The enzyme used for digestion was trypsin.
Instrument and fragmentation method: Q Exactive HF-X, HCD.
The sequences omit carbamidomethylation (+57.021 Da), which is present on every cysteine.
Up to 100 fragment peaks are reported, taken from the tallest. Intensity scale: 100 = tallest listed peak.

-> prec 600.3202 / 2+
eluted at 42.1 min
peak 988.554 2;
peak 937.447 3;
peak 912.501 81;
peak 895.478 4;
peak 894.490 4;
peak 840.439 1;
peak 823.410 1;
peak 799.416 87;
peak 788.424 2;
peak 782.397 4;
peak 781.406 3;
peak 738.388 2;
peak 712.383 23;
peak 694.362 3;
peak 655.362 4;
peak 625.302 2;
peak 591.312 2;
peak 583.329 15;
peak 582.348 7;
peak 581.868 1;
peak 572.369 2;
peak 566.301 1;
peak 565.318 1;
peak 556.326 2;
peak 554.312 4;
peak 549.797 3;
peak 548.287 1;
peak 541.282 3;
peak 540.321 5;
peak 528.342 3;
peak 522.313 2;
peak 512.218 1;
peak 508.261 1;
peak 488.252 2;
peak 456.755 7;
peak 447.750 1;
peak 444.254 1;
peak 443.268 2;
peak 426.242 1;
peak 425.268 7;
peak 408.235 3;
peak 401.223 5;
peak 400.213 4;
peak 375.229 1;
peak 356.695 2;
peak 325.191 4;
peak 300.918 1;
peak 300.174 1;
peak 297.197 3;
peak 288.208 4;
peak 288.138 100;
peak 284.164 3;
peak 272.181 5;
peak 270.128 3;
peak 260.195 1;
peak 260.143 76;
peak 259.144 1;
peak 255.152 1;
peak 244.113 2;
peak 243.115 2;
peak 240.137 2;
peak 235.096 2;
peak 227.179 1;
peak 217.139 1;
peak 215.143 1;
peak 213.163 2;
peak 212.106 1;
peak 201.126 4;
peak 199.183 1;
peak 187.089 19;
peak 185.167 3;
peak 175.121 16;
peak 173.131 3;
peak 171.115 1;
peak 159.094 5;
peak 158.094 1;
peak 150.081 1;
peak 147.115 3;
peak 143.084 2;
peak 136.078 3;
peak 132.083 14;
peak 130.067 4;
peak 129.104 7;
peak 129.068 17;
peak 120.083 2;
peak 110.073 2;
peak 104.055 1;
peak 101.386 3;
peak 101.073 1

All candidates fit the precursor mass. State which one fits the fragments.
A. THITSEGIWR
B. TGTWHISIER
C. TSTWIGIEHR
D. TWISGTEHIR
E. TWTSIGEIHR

Answer: D

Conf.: almost certain, 99%
Matched peaks:
110.07: imm(H)
158.09: y1-NH3+
159.09: imm(W)
173.13: IS-CO internal
175.12: y1+
201.13: IS internal
260.14: a2+
270.13: b2-H2O+
272.18: WI-CO internal
288.14: b2+
288.21: y2+
300.17: WI internal
356.70: y6++
400.21: y7++
401.22: b3+
425.27: y3+
447.75: y8-H2O++
456.76: y8++
488.25: b4+
541.28: y9-NH3++
549.80: y9++
554.31: y4+
591.31: p-H2O++
655.36: y5+
712.38: y6+
781.41: y7-H2O+
782.40: y7-NH3+
799.42: y7+
894.49: y8-H2O+
895.48: y8-NH3+
912.50: y8+